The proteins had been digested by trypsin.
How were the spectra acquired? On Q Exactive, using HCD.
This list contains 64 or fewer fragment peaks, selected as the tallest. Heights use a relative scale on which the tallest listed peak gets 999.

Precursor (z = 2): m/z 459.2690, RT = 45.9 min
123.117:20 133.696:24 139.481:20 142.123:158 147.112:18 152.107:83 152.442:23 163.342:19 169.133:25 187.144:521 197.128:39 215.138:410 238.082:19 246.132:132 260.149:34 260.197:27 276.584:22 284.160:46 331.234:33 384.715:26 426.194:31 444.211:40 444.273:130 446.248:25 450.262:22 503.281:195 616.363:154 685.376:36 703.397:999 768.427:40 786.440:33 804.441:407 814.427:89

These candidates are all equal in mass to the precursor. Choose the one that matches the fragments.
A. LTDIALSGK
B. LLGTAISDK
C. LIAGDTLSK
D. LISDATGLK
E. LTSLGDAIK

Choose E, LTSLGDAIK. b and y ions matched in the spectrum: 4 for A, 2 for B, 2 for C, 3 for D and 8 for E.

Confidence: 99%
Fragment annotation: [(147.112, "y1"), (187.144, "a2"), (197.128, "b2-H2O"), (215.138, "b2"), (260.197, "y2"), (284.160, "b3-H2O"), (331.234, "y3"), (450.262, "parent-H2O(2+)"), (503.281, "y5"), (616.363, "y6"), (703.397, "y7"), (786.440, "y8-H2O"), (804.441, "y8")]